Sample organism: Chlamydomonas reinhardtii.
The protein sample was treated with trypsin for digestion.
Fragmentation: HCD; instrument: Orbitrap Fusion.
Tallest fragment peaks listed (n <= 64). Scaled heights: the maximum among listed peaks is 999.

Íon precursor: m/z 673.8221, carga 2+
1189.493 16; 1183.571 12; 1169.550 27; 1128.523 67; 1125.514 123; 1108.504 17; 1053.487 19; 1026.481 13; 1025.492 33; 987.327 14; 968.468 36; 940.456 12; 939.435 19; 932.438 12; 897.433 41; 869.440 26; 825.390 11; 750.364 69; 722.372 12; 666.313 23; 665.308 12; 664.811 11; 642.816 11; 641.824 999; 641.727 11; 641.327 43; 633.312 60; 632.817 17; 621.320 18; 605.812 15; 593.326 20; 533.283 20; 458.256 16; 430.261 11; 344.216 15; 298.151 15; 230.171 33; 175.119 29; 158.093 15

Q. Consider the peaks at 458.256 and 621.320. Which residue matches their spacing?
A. For a gap of 163.064, the match is tyrosine (Y), with residue mass 163.063.

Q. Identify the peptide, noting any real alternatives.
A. {"(tmt)-NNYEFAGM(ox)R": 0.99}

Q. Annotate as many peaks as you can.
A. y1-NH3+ = 158.093, y1+ = 175.119, whole tag = 230.171, b1+ = 344.216, a2+ = 430.261, b2+ = 458.256, y5-CH4SO+ = 533.283, a3+ = 593.326, b3+ = 621.320, prec-CH4SO++ = 641.824, prec-H2O++ = 664.811, prec-NH3++ = 665.308, a4+ = 722.372, b4+ = 750.364, y7-CH4SO+ = 825.390, a5+ = 869.440, b5+ = 897.433, y8-CH4SO+ = 939.435, b6+ = 968.468, b7+ = 1025.492

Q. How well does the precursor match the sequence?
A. By calculation the m/z is 673.8217, which means an error of +0.6 ppm.

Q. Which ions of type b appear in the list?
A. b1, b2, b3, b4, b5, b6 and b7.

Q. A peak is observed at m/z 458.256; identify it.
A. At m/z 458.256 the ion is b2+, which denotes the first 2 residues (NN), charge 1+.